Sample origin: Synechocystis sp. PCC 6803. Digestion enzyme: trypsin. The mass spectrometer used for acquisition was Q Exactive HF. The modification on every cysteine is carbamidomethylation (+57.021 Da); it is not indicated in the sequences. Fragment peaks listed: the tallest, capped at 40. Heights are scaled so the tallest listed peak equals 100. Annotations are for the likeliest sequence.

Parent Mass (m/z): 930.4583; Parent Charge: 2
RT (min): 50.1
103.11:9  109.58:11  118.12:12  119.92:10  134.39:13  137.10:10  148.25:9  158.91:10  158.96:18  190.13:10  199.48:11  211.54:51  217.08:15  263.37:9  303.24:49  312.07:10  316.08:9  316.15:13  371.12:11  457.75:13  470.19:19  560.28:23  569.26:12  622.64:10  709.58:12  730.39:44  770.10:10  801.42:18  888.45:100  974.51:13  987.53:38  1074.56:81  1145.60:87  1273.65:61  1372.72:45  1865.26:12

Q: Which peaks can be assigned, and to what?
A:
mz,ion
217.08,internal SE
316.15,internal VSE
470.19,b(5)-18
560.28,y(5)
569.26,b(6)-18
730.39,y(7)
801.42,y(8)
888.45,y(9)
987.53,y(10)
1074.56,y(11)
1145.60,y(12)
1273.65,y(13)
1372.72,y(14)

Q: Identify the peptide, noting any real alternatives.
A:
1. GDVSEVQASVSAGIEAANR 99%